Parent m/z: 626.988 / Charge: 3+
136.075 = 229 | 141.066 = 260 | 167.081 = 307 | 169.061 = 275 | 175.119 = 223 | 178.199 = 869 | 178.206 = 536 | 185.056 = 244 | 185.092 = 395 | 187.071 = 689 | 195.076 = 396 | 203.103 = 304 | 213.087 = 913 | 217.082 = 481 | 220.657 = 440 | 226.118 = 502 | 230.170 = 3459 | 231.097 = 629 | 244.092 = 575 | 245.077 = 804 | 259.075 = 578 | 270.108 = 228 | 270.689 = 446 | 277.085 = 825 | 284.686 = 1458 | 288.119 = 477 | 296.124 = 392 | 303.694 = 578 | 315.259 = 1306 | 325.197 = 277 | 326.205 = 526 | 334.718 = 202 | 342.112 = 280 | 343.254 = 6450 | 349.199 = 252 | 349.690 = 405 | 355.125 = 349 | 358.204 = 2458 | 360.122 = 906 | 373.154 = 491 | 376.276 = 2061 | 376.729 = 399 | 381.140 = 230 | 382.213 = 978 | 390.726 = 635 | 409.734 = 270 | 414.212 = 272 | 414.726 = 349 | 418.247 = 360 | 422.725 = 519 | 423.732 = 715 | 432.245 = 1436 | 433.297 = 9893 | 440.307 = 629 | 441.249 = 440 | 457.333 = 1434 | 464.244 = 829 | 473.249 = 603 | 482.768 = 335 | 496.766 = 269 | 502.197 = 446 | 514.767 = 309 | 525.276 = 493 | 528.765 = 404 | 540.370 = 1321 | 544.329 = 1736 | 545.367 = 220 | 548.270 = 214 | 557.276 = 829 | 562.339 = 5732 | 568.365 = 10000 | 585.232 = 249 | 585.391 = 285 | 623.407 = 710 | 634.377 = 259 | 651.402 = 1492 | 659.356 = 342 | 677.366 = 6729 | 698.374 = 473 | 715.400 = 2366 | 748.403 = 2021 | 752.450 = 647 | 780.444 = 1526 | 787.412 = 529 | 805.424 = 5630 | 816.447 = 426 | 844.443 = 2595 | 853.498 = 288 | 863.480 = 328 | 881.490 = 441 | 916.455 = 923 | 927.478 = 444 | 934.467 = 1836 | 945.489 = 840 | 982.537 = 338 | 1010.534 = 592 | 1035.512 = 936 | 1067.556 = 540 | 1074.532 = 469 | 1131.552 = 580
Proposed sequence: [TMT6plex]-LPQM[Oxidation]ETEGADEGK[TMT6plex] (0.99)
Modified residues: a TMT 6/10/11-plex tag on the N-terminus, oxidation on M4 and a TMT 6/10/11-plex tag on K13
Calculated mass: 1877.9446 Da
Matched intensity: 75%
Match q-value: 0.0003
Source protein: E3 ubiquitin-protein ligase UBR4 (Ubr4, A2AN08)
Protein positions: 2594-2606
Neutral mass: 1877.942 Da
Ions assigned: 169.06 [EG-H2O internal] | 187.07 [EG internal] | 203.10 [ET-CO internal] | 213.09 [ET-H2O internal] | 217.08 [DE-CO internal] | 226.12 [PQ internal] | 230.17 [whole tag] | 231.10 [ET internal] | 244.09 [GAD internal] | 245.08 [DE internal] | 259.08 [M[Oxidation]E-H2O internal] | 270.11 [TEG-H2O internal] | 277.09 [M[Oxidation]E internal] | 288.12 [TEG internal] | 315.26 [a1] | 343.25 [b1] | 373.15 [PQM[Oxidation] internal] | 376.28 [y1] | 433.30 [y2] | 440.31 [b2] | 502.20 [PQM[Oxidation]E internal] | 540.37 [a3] | 544.33 [y3-H2O] | 562.34 [y3] | 568.37 [b3] | 651.40 [b4-CH4SO] | 659.36 [y4-H2O] | 677.37 [y4] | 698.37 [b4-NH3] | 715.40 [b4] | 748.40 [y5] | 780.44 [b5-CH4SO] | 787.41 [y6-H2O] | 805.42 [y6] | 816.45 [a5] | 844.44 [b5] | 881.49 [b6-CH4SO] | 916.46 [y7-H2O] | 927.48 [b6-H2O] | 934.47 [y7] | 945.49 [b6] | 1010.53 [b7-CH4SO] | 1035.51 [y8] | 1067.56 [b8-CH4SO] | 1074.53 [b7] | 1131.55 [b8]

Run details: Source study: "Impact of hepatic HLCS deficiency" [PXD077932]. Sample organism: Mus musculus. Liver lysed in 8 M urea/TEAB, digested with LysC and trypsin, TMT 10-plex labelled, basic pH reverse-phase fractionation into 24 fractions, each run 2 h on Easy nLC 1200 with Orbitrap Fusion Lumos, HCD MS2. Sample details: run type: fraction series; material: liver; genotype: Hlcs floxed; time: 24 h fasted; tmt mix: eGFP-injected control and iCre-injected Hlcs liver knockout; fraction: 18. Proteolytic enzyme: trypsin. Fragmentation was carried out by HCD, with Orbitrap Fusion Lumos as the instrument.